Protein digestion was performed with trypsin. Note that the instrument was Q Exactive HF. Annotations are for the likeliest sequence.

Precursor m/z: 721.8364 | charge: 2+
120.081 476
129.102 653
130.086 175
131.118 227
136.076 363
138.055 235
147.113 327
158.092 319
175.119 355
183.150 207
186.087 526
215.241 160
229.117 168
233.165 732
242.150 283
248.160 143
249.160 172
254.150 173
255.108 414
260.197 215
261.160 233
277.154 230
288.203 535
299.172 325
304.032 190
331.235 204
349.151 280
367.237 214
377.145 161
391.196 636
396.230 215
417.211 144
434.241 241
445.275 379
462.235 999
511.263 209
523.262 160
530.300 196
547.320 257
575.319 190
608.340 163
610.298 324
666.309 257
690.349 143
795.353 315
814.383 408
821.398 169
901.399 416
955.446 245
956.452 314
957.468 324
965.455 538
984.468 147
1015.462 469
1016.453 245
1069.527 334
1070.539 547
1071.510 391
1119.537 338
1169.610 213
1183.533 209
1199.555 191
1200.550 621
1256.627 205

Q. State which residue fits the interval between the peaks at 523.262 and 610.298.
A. Here the gap is 87.036, a match for serine (S) with its residue mass of 87.032.

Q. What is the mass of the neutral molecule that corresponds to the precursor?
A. Result 1441.658 Da; calc: (m/z − 1.00728) × 2.

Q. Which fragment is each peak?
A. 175.12: y(1), 523.26: y(5), 610.30: y(6), 814.38: y(8), 1015.46: y(10), 158.09: y(1)-17, 120.08: imm F

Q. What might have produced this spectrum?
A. EGLQNSGFSGFSGR (98%)
Further peaks fit a co-eluting peptide: FIAM[Oxidation]GIESAEMTK, charge 2, m/z 722.35; its peaks: 147.11: y(1), 248.16: y(2), 261.16: b(2), 666.31: y(6), 795.35: y(7), 965.46: y(9), 1183.53: y(11)